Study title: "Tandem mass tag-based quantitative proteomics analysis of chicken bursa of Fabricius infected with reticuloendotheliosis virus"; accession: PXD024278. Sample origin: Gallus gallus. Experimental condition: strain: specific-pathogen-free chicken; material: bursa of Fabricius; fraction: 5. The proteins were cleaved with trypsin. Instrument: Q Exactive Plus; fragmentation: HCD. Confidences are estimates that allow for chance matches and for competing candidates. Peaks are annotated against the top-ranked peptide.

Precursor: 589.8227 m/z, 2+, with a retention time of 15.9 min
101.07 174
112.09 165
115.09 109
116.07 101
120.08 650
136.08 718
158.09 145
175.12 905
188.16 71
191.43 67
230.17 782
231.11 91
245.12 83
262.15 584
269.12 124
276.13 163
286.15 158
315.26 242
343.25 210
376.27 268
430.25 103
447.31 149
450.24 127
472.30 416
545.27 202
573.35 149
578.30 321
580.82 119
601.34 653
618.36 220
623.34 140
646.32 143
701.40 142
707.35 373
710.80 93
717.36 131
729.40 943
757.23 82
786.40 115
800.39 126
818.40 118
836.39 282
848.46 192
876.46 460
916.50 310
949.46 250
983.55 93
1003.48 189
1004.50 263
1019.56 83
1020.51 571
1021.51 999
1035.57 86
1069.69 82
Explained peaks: y1 +R (175.12); y3 +FQ (450.24); y4 +Q (578.30); y5 +E (707.35); y6 +E (836.39); b1 +(tmt)-L (343.25); b2 +E (472.30); b3 +E (601.34); b4 +Q (729.40); b5 +F (876.46); y1-NH3 (158.09); y2-NH3 (286.15); a1 (315.26); a3 (573.35); prec-H2O(2+) (580.82); QF internal (276.13); imm(Q) (101.07); imm(R-NH3) (112.09); imm(F) (120.08); cleaved tag (230.17)
Ranking:
#1 (tmt)-LEEQFQR [99%]
Modifications: a TMT 6/10/11-plex tag on the N-terminus
Elemental formula: C49[13C]4H84N13[15N]O16
Calculated monoisotopic mass: 1177.6294 Da
Error: +1.2 ppm
Intensity explained: 51%
From protein: U3 small nucleolar RNA-associated protein 18 homolog (UTP18, A0A8V1AGS5)
Protein positions: 135-141
Order not fixed by the main ion series: none